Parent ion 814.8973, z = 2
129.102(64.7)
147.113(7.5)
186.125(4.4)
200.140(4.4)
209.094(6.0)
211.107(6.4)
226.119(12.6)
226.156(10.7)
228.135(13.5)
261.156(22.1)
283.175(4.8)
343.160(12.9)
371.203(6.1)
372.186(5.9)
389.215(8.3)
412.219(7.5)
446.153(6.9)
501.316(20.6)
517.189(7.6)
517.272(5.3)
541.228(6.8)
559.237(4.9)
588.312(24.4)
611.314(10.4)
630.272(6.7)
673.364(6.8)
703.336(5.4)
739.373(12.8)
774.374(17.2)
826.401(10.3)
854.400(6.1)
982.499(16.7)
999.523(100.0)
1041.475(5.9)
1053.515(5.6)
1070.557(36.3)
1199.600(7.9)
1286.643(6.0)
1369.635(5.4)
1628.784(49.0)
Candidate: LNDSQ(deam)APKADAQQNK (prob. 0.99)
Elemental formula: C66H109N21O27 | Calculated monoisotopic mass: 1627.7802 Da | Explained intensity: 82% | Protein: Immunoglobulin G-binding protein A (spa, P38507) | Position in protein: 85-99 | Measured neutral mass: 1627.780 Da
Fragment assignments: 129.102 is y1-H2O; 147.113 is y1; 200.140 is a2; 211.107 is b2-NH3; 226.156 is internal PK; 228.135 is b2; 261.156 is y2; 343.160 is b3; 371.203 is y3-H2O; 372.186 is y3-NH3; 389.215 is y3; 412.219 is internal PKAD; 446.153 is internal NDSQ(deam); 517.272 is y4; 541.228 is b5-H2O; 559.237 is b5; 588.312 is y5; 611.314 is internal PKADAQ; 630.272 is b6; 703.336 is y6; 774.374 is y7; 982.499 is y9-NH3; 999.523 is y9; 1041.475 is b10; 1070.557 is y10; 1199.600 is y11; 1286.643 is y12; 1628.784 is precursor

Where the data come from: Sample source (organism): Saccharomyces cerevisiae. Recorded for this sample: material: cell lysate; extract: GFP-Trap immunoprecipitate. Protease for the digest: trypsin. Source instrument: Q Exactive HF. Charge deconvolution was applied to those fragments whose charge was readable.